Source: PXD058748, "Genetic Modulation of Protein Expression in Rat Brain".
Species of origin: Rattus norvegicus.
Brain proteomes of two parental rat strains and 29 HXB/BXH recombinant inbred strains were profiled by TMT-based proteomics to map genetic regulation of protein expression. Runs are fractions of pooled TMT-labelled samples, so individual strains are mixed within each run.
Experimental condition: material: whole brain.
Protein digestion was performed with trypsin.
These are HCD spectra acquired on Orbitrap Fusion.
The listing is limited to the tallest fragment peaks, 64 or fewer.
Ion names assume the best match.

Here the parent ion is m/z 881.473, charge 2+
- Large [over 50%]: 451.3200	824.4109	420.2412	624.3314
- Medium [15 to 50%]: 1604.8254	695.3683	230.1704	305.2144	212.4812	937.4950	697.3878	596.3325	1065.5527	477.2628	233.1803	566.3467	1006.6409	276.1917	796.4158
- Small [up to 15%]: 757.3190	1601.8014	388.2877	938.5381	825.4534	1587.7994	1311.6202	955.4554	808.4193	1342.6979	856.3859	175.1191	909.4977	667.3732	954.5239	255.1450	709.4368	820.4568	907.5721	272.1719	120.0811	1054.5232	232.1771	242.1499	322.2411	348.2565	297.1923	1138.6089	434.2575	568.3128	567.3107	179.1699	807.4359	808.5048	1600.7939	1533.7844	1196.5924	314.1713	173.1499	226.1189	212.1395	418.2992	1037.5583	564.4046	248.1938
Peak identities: y1 451.3200; y2 566.3467; y3 697.3878; y4 825.4534; y5 938.5381; y7 1138.6089; y9 1342.6979; b1 420.2412; b2 477.2628; b3 624.3314; b4 695.3683; b5 824.4109; b6 937.4950; b7 1065.5527; b8 1196.5924; b9 1311.6202; y4-H2O 807.4359; y4-NH3 808.4193; a3 596.3325; a4 667.3732; a5 796.4158; a6 909.4977; a7 1037.5583; int. LQ 242.1499; int. AEL 314.1713; Imm-F 120.0811; tag ion 305.2144
Potential peptides: {"[TMTpro]-DGFAELQMDK[TMTpro]": "99%"}
PTMs: a TMTpro tag on the N-terminus and a TMTpro tag on K10
Molecular formula: C65[13C]14H126N14[15N]4O24S
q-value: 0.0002
Taxon: Rattus norvegicus
Measured neutral mass: 1760.931 Da
Residues the ladder does not order: none